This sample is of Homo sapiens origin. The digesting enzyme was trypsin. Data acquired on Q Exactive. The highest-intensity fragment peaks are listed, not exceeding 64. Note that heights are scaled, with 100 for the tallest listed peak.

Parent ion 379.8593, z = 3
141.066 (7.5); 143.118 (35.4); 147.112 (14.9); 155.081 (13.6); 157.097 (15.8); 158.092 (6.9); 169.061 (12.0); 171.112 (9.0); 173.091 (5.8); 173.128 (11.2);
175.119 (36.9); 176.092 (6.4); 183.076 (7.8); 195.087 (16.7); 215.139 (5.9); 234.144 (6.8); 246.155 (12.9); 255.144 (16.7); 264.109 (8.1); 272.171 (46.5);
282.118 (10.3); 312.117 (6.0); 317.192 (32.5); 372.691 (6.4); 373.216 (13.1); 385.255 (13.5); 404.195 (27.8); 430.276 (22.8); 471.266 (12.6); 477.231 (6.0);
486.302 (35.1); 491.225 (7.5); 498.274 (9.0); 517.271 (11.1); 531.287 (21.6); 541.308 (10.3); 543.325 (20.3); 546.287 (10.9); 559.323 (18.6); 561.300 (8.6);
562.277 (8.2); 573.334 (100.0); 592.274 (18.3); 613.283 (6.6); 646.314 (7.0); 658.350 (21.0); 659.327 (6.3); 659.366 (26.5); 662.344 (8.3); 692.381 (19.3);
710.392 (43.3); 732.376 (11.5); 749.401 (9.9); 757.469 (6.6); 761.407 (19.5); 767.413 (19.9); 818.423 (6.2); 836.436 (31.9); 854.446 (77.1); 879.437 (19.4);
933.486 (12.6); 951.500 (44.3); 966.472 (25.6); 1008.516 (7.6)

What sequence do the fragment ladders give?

Since the precursor at m/z 379.8593 has charge 3+, its neutral mass is 1136.556 Da.

y series, C-terminal end first, starting from the mass of water plus a proton (19.018):
y1 175.119: +156.101 = R
y2 272.171: +97.052 = P
y3 385.255: +113.084 = L/I
y4 486.302: +101.047 = T
y5 573.334: +87.032 = S
y6 710.392: +137.058 = H
y7 767.413: +57.021 = G
y8 854.446: +87.033 = S
y9 951.500: +97.054 = P
y10 1008.516: +57.016 = G
Step from the final y ion to the whole peptide (MH+): 129.05 = E

Peptide matched to the spectrum: EGPSGHSTLPR, computed mass 1136.557 Da. The steps do not tell L from I, so the letters chosen there are not shown by the ladders.

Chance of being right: 99%
Peak assignments: {"573.33": "y5", "854.45": "y8", "272.17": "y2", "951.50": "y9", "710.39": "y6", "175.12": "y1", "486.30": "y4", "836.44": "y8-H2O", "767.41": "y7", "692.38": "y6-H2O", "195.09": "internal GH", "255.14": "y2-NH3", "155.08": "internal GP", "385.26": "y3", "933.49": "y9-H2O", "169.06": "b2-H2O", "282.12": "internal SGH", "749.40": "y7-H2O", "264.11": "internal SGH-H2O", "1008.52": "y10", "158.09": "y1-NH3", "215.14": "internal TL"}